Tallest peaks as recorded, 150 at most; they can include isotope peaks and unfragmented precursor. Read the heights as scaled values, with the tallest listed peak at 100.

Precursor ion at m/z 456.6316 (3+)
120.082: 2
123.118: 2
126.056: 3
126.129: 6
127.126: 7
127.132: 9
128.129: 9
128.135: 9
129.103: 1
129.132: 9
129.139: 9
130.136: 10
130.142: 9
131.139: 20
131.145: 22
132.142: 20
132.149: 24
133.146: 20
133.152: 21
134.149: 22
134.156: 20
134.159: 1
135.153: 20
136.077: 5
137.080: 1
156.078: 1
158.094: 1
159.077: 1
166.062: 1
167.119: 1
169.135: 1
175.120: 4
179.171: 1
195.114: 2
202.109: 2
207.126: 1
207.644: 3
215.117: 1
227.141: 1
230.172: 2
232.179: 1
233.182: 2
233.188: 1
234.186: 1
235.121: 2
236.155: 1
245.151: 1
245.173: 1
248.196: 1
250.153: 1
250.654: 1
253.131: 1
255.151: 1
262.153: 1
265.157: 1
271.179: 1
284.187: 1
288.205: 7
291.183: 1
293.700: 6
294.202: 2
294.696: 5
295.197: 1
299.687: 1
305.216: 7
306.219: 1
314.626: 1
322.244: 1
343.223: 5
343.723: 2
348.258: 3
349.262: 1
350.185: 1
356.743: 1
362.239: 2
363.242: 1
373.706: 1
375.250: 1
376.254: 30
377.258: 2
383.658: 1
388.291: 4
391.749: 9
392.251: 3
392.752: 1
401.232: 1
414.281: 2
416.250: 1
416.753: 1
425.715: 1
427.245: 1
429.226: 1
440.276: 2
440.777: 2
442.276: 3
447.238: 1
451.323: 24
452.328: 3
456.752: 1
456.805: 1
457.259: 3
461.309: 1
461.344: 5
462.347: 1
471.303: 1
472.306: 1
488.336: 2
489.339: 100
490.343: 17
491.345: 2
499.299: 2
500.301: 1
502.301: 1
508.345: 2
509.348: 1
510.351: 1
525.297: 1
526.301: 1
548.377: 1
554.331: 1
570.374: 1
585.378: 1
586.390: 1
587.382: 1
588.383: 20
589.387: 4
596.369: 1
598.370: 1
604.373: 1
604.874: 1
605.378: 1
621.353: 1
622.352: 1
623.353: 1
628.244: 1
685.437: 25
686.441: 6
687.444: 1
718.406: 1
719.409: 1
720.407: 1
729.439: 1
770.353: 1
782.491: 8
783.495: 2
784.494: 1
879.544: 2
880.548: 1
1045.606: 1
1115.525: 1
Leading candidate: [+304.2071]-ALPPPHK[+304.2071]
Certainty: 0.65
Alternative assignments: [+304.2071]-ALPPHPK[+304.2071] (prob. 0.10); something else (prob. 0.25)
Precursor neutral mass: 1366.873 Da
Fragment assignments under the best match:
tag reporter: 126.129
tag reporter: 127.126
tag reporter: 127.132
tag reporter: 128.129
tag reporter: 128.135
tag reporter: 129.132
tag reporter: 129.139
tag reporter: 130.136
tag reporter: 130.142
tag reporter: 131.139
tag reporter: 131.145
tag reporter: 132.142
tag reporter: 132.149
tag reporter: 133.146
tag reporter: 133.152
tag reporter: 134.149
tag reporter: 134.156
tag reporter: 134.159
tag reporter: 135.153
internal-PP-CO: 167.119
internal-PP: 195.114
internal-PH-CO: 207.126
internal-PH: 235.121
y2^2+: 294.696
y2^2+ isotope: 295.197
cleaved tag: 305.216
cleaved tag isotope: 306.219
y3^2+: 343.223
y3^2+ isotope: 343.723
a1: 348.258
a1 isotope: 349.262
b1: 376.254
b1 isotope: 377.258
y4^2+: 391.749
y4^2+ isotope: 392.251
y4^2+ 2nd isotope: 392.752
internal-PPPH: 429.226
y5^2+: 440.276
y5^2+ isotope: 440.777
y1: 451.323
y1 isotope: 452.328
a2: 461.344
a2 isotope: 462.347
b2: 489.339
b2 isotope: 490.343
b2 2nd isotope: 491.345
y2-H2O: 570.374
b3: 586.390
y2: 588.383
y2 isotope: 589.387
y3: 685.437
y3 isotope: 686.441
y3 2nd isotope: 687.444
y4: 782.491
y4 isotope: 783.495
y4 2nd isotope: 784.494
y5: 879.544
y5 isotope: 880.548

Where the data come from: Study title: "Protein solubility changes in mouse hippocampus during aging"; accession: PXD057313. Species: Mus musculus. Sample conditions: run type: fraction series; material: hippocampus; fraction: 9. Digestion enzyme: trypsin. Recorded with HCD fragmentation (instrument: Orbitrap Exploris 480).